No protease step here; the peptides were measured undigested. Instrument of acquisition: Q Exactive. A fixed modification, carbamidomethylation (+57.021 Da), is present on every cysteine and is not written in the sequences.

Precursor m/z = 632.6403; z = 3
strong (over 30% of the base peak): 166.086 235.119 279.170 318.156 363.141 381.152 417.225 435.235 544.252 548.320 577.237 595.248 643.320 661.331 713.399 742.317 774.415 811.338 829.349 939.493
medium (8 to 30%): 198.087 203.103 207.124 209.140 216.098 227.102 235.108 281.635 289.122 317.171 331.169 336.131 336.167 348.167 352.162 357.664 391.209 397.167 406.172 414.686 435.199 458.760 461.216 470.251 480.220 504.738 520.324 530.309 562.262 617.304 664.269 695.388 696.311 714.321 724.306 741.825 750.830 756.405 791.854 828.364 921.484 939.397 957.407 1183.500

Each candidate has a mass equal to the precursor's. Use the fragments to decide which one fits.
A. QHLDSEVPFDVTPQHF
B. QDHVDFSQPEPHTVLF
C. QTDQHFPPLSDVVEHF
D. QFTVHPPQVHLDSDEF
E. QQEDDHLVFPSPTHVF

Choice B (QDHVDFSQPEPHTVLF). Matching the b and y ions to the spectrum gives 1 for A, 12 for B, 1 for C, 1 for D and 1 for E.

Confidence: 0.90
Assigned peaks: 235.119 [internal-PH], 742.317 [b6], 166.086 [y1], 713.399 [y6], 939.493 [y8], 811.338 [b7-H2O], 595.248 [b5], 661.331 [internal-PEPHTV], 577.237 [b5-H2O], 381.152 [b3], 548.320 [internal-PHTVL], 318.156 [internal-PHT-H2O], 829.349 [b7], 279.170 [y2], 363.141 [b3-H2O], 435.235 [internal-PHTV], 227.102 [internal-PE], 406.172 [b7-H2O 2+], 480.220 [b4], 336.167 [internal-PHT], 461.216 [internal-PEPH], 957.407 [b8], 207.124 [internal-PH-CO], 714.321 [a6], 562.262 [internal-PEPHT], 695.388 [y6-H2O], 939.397 [b8-H2O], 352.162 [internal-DHV], 724.306 [b6-H2O], 289.122 [b5-H2O 2+], 470.251 [y8 2+], 750.830 [b13-H2O 2+], 216.098 [a2], 235.108 [internal-FS], 1183.500 [b10], 921.484 [y8-H2O]